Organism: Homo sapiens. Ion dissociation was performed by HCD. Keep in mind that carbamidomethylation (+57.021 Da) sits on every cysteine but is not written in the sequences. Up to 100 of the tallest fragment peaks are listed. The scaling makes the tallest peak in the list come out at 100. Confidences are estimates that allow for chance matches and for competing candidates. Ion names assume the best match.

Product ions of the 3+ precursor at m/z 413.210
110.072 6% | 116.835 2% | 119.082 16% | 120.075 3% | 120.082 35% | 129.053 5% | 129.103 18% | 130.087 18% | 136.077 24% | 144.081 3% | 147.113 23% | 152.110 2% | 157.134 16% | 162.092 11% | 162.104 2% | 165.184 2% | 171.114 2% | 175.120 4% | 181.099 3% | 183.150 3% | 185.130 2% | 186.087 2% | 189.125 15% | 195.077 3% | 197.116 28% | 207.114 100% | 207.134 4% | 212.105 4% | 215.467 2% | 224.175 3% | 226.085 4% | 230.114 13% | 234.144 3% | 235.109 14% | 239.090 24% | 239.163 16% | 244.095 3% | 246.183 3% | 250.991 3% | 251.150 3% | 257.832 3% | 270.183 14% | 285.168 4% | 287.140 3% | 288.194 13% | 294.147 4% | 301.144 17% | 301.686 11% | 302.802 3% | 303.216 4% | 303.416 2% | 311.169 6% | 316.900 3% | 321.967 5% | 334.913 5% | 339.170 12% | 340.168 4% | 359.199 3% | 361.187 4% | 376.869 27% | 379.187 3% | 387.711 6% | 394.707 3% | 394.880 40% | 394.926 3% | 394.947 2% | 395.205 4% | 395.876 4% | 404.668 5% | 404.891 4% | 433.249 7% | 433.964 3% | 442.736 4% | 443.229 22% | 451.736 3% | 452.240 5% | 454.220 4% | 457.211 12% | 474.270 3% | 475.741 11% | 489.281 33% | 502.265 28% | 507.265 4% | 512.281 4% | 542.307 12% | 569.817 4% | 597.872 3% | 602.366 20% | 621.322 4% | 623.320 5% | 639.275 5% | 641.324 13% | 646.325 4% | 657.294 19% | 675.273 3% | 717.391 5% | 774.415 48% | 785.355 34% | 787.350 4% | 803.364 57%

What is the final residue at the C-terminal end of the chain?
Lysine, K.

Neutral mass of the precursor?
Computed: 1236.608 Da. Method: (m/z − 1.00728) × 3.

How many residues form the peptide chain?
11 residues.

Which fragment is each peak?
a2 at 207.114; y7 at 774.415; immonium F at 120.082; y4 at 489.281; y9^2+ at 502.265; y1 at 147.113; y8-17^2+ at 443.229; y5 at 602.366; y1-17 at 130.087; y1-18 at 129.103; b2 at 235.109; y5^2+ at 301.686; y7^2+ at 387.711; y6 at 717.391; y2 at 303.216; y8-18^2+ at 442.736; y6^2+ at 359.199; y8^2+ at 451.736; y2^2+ at 152.110

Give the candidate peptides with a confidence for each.
SFTQGDLGERK, fairly confident

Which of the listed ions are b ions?
b2.